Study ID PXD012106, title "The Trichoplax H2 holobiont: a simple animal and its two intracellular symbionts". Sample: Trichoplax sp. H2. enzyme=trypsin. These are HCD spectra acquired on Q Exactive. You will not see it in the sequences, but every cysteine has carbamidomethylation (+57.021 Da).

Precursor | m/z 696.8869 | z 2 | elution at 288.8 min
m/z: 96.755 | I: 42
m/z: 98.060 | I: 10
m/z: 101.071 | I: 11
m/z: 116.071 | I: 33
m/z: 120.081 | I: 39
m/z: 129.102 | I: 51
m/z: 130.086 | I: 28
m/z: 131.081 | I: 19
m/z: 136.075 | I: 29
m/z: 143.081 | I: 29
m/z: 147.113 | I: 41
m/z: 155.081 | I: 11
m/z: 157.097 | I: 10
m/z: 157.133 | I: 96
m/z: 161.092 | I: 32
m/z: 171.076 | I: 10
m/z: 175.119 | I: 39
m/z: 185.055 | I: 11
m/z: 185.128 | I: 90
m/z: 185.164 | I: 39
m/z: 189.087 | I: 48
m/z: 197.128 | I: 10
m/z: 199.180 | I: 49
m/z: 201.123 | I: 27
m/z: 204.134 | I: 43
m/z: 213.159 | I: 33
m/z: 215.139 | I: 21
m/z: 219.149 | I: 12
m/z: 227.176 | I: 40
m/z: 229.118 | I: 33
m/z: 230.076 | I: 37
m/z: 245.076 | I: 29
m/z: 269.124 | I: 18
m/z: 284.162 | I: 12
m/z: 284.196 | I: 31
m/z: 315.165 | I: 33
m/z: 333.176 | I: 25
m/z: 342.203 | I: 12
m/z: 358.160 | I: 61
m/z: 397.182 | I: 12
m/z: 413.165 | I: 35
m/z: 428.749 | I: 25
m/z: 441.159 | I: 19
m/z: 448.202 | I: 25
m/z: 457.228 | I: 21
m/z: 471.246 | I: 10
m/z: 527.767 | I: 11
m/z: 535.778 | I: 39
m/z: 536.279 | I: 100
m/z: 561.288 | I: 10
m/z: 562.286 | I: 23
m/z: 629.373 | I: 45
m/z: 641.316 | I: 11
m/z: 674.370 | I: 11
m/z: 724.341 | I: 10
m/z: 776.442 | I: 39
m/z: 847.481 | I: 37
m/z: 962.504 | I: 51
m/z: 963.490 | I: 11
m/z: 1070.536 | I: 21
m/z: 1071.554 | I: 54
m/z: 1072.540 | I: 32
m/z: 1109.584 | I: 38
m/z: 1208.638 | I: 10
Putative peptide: AIVFDAFGANLVR (confidence 99%)
Modifications: none | Molecular formula: C65H101N17O17 | Monoisotopic mass: 1391.7561 Da | Precursor mass error: +2.2 ppm | Explained intensity: 25% | Bond coverage: 7 of 12 | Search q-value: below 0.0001 | Measured neutral mass: 1391.759 Da
Fragment matches:
y1: 175.119
y6: 629.373
y7: 776.442
y8: 847.481
y9: 962.504
y11: 1208.638
b2: 185.128
b3: 284.196
a2: 157.133
imm(F): 120.081